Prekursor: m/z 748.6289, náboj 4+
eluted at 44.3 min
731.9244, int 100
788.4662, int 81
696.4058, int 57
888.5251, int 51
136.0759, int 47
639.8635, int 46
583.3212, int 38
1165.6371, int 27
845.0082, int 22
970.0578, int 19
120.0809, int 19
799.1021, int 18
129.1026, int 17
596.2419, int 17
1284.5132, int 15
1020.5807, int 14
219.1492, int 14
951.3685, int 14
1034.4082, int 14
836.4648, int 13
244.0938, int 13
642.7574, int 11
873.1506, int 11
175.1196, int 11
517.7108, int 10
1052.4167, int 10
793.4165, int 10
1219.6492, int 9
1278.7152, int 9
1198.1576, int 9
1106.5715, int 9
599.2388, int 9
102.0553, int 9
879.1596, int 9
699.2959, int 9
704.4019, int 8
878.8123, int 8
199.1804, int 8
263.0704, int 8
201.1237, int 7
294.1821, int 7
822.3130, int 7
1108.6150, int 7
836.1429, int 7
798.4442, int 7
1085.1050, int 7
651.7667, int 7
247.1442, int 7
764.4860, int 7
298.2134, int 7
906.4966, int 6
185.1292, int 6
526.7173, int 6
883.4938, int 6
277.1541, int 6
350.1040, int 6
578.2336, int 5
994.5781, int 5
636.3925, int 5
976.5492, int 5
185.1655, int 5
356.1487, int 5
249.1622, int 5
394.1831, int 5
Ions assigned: none
Possible identities: unidentified
Precursor neutral mass: 2990.486 Da

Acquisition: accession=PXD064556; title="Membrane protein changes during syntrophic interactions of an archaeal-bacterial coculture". Species listed for the study: Nitratidesulfovibrio vulgaris str. Hildenborough and Methanococcus maripaludis S2. Sample conditions: treatment: monoculture; material: whole cells; medium: CCMA medium, anaerobic, 37 °C; time: stationary phase. Digestion: trypsin. MS2 spectra: HCD, acquired on Orbitrap Exploris 480.